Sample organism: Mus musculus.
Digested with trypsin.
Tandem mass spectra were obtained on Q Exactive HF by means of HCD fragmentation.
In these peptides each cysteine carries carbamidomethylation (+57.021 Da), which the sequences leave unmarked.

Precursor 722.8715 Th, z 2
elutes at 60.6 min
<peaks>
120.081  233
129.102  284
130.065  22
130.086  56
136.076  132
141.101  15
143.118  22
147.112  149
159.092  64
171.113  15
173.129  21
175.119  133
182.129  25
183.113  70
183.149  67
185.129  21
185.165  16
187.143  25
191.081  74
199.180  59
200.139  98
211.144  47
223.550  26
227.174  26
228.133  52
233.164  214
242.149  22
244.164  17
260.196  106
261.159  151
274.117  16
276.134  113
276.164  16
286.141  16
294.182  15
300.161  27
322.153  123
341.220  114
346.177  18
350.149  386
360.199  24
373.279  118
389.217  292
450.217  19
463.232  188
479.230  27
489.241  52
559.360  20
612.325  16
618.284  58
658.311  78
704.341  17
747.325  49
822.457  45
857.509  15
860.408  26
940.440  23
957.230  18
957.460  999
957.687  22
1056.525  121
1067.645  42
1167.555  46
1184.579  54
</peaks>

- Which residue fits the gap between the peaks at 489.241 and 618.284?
  The distance between the peaks is 129.043, which fits the residue mass of glutamate (E), 129.043.

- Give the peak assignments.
  175.12 -> y1 +R; 360.20 -> y3 +GQ; 489.24 -> y4 +E; 618.28 -> y5 +E; 747.33 -> y6 +E; 860.41 -> y7 +L; 957.46 -> y8 +P; 479.23 -> y8^2+; 1056.53 -> y9 +V; 1184.58 -> y10 +Q; 261.16 -> b2 +LF; 389.22 -> b3 +Q; 940.44 -> y8-17; 1167.56 -> y10-17; 233.16 -> a2; 183.15 -> int(PL-28); 200.14 -> int(QV-28); 211.14 -> int(PL); 228.13 -> int(QV); 276.13 -> int(FQ); 120.08 -> imm F

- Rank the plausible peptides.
  * LFQVPLEEEGQR (confidence 0.99)